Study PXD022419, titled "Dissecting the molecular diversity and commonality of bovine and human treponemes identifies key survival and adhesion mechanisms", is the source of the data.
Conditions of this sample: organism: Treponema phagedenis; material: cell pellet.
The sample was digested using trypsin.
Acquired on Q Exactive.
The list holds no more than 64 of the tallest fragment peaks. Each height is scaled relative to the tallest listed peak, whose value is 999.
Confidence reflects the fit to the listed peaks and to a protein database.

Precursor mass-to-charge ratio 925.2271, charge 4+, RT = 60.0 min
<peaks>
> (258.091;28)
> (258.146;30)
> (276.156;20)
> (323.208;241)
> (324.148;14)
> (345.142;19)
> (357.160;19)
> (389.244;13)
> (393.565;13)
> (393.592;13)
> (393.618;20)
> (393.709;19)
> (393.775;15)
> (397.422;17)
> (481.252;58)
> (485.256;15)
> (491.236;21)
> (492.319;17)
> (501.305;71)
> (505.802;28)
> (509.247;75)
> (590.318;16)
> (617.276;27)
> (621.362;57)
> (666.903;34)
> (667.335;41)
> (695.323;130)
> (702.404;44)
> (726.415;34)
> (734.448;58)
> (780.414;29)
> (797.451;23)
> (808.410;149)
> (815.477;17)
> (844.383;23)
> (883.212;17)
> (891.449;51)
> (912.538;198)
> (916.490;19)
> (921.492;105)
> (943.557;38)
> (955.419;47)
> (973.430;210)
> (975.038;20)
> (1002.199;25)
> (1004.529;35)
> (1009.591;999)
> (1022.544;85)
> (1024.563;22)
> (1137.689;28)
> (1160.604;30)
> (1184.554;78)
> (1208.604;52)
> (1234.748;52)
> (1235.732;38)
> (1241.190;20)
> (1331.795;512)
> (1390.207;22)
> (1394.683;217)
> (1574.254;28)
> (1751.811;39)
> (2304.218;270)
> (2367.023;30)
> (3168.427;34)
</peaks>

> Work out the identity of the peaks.
276.156 y2 +EK
389.244 y3 +I
702.404 y6 +LAE
815.477 y7 +I
912.538 y8 +P
1009.591 y9 +P
1137.689 y10 +K
1234.748 y11 +P
1331.795 y12 +P
2304.218 y20
509.247 b5
695.323 b6 +W
808.410 b7 +L
921.492 b8 +L
1022.544 b9 +T
1208.604 b11 +GE
1394.683 b13 +GE
258.146 y2-H2O
491.236 b5-H2O
1004.529 b9-H2O
481.252 a5
667.335 a6
780.414 a7
258.091 int PC(cam)
323.208 int PPK
324.148 int HW
345.142 int TGEG
357.160 int PC(cam)V
485.256 int PC(cam)VK
492.319 int PPILA
621.362 int PPILAE

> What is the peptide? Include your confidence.
GINSHWLLTGEGEPC(cam)VKEETEPPKPPILAEIEK
Estimated probability: 0.99

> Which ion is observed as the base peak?
m/z 1009.591 corresponds to y9, i.e. the last 9 residues (PPILAEIEK), charge 1+.

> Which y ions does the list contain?
y2, y3, y6, y7, y8, y9, y10, y11, y12 and y20.

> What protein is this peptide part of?
Helix-turn-helix domain-containing protein (FUT82_01315, A0AAE6IRB6, Treponema phagedenis), residues 60 to 92.

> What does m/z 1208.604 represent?
The signal at m/z 1208.604 corresponds to b11, namely the first 11 residues (GINSHWLLTGE), charge 1+.